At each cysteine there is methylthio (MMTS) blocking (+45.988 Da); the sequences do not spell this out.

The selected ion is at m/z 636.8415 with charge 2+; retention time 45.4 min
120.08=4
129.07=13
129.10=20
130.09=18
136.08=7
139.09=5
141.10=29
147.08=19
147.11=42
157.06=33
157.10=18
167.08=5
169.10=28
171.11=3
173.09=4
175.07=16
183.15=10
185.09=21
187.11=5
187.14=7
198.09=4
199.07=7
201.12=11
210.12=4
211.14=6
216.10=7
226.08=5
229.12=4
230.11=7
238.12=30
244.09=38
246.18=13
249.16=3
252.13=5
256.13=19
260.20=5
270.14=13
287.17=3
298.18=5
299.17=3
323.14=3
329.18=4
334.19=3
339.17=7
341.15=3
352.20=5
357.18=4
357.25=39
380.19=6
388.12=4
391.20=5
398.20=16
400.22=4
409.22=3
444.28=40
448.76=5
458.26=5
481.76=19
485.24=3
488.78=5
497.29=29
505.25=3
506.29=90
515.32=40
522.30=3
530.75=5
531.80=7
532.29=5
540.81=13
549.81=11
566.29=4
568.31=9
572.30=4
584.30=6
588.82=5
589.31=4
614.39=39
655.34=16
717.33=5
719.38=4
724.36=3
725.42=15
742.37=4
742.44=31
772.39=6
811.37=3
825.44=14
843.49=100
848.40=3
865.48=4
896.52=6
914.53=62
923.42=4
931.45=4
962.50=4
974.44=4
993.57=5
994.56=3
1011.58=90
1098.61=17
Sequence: SSSPATQVASPIK
How sure: confident
Mods: none; Theoretical neutral mass: 1271.6721 Da; Precursor error: -2.9 ppm; Matched intensity: 79%; Bonds covered: 11 of 12; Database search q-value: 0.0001; Taxon: Marchantia polymorpha
Fragment matches: 129.10 is y(1)-H2O; 130.09 is y(1)-NH3; 141.10 is PA-CO internal; 147.08 is a(2); 147.11 is y(1); 157.06 is b(2)-H2O; 157.10 is SP-CO internal; 167.08 is SP-H2O internal; 169.10 is PA internal; 171.11 is VA internal; 173.09 is AT internal; 175.07 is b(2); 183.15 is PI-CO internal; 185.09 is SP internal; 211.14 is PI internal; 230.11 is TQ internal; 238.12 is SPA-H2O internal; 244.09 is b(3)-H2O; 252.13 is PAT-H2O internal; 256.13 is SPA internal; 260.20 is y(2); 270.14 is PAT internal; 298.18 is SPI internal; 299.17 is QVA internal; 329.18 is TQV internal; 341.15 is b(4)-H2O; 357.18 is SPAT internal; 357.25 is y(3); 398.20 is PATQ internal; 400.22 is ATQV internal; 444.28 is y(4); 448.76 is y(9)-H2O++; 497.29 is y(10)-H2O++; 506.29 is y(10)++; 515.32 is y(5); 540.81 is y(11)-H2O++; 549.81 is y(11)++; 568.31 is PATQVA internal; 614.39 is y(6); 725.42 is y(7)-NH3; 742.44 is y(7); 843.49 is y(8); 896.52 is y(9)-H2O; 914.53 is y(9); 993.57 is y(10)-H2O; 994.56 is y(10)-NH3; 1011.58 is y(10); 1098.61 is y(11)

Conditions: The sample was taken from Marchantia polymorpha. Digestion of the proteins employed trypsin. Run on Orbitrap Exploris 480, fragmented with HCD.